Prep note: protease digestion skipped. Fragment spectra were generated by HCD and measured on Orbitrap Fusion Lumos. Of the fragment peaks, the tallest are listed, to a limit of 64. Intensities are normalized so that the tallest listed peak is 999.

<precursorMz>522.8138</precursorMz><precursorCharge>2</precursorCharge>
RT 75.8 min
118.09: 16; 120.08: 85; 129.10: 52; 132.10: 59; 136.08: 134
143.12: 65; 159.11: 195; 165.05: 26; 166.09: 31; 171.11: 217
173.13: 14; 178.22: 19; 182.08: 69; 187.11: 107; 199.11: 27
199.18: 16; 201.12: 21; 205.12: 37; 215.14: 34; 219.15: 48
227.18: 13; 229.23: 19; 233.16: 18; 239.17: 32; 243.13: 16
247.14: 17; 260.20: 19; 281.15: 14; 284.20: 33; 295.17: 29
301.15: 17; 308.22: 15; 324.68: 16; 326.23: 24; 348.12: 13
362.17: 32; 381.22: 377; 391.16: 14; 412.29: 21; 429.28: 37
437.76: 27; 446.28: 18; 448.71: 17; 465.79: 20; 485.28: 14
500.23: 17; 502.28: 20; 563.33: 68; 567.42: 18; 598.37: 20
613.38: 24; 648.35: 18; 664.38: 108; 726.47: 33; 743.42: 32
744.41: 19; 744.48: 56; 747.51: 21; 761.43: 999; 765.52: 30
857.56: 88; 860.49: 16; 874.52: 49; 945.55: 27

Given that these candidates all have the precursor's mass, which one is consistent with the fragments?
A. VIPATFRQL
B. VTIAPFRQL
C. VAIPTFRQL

C

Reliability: near certain, 99%
Annotated peaks: 120.08 -> Imm-F, 132.10 -> y_1, 143.12 -> a_2, 171.11 -> b_2, 199.11 -> int(PT), 243.13 -> y_2-NH3, 284.20 -> b_3, 381.22 -> y_6++, 437.76 -> y_7++, 502.28 -> int(PTFR), 563.33 -> y_4, 664.38 -> y_5, 743.42 -> y_6-H2O, 744.41 -> y_6-NH3, 761.43 -> y_6, 874.52 -> y_7, 945.55 -> y_8